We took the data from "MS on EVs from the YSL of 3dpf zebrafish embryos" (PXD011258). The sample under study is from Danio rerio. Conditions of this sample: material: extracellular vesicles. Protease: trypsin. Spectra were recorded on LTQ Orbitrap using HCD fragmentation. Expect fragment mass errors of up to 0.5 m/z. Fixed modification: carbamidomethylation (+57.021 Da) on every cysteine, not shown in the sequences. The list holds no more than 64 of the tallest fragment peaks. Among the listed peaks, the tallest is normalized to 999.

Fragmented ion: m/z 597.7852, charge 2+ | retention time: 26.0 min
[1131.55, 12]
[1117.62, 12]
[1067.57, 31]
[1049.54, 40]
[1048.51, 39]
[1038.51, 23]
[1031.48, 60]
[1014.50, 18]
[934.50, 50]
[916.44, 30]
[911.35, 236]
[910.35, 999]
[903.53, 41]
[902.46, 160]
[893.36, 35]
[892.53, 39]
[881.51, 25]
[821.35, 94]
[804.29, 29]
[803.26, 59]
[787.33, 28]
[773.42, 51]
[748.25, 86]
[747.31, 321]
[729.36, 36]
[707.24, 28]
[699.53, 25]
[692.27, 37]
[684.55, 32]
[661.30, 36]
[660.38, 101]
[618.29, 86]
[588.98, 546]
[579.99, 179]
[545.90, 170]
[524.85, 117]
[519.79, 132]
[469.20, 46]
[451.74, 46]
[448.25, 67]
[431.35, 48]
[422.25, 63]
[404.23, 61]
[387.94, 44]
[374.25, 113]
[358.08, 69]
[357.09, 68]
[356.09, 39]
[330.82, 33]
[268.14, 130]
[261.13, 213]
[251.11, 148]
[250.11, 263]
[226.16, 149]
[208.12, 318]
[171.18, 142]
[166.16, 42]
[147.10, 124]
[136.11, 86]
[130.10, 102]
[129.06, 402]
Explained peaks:
- 147.10: y1
- 261.13: y2
- 374.25: y3
- 618.29: y5
- 747.31: y6
- 910.35: y7
- 1038.51: y8
- 519.79: y8++
- 448.25: b3
- 692.27: b5
- 821.35: b6
- 934.50: b7
- 1048.51: b8
- 524.85: b8++
- 729.36: y6-H2O
- 892.53: y7-H2O
- 268.14: b2-NH3
- 803.26: b6-H2O
- 916.44: b7-H2O
- 1031.48: b8-NH3
- 129.06: a1
- 588.98: precursor-H2O++
- 136.11: immonium Y
- 748.25: y6 M+1
- 911.35: y7 M+1
Putative IDs:
#1 [Acetyl]-NKYEDEINK	highly likely, 85%
Elemental formula: C51H79N13O20
Calculated mass: 1193.5564 Da
Precursor mass error: -0.5 ppm
Share of listed intensity explained: 60%
Cleavages seen: 8 of 8
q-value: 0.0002
Observed mass: 1193.556 Da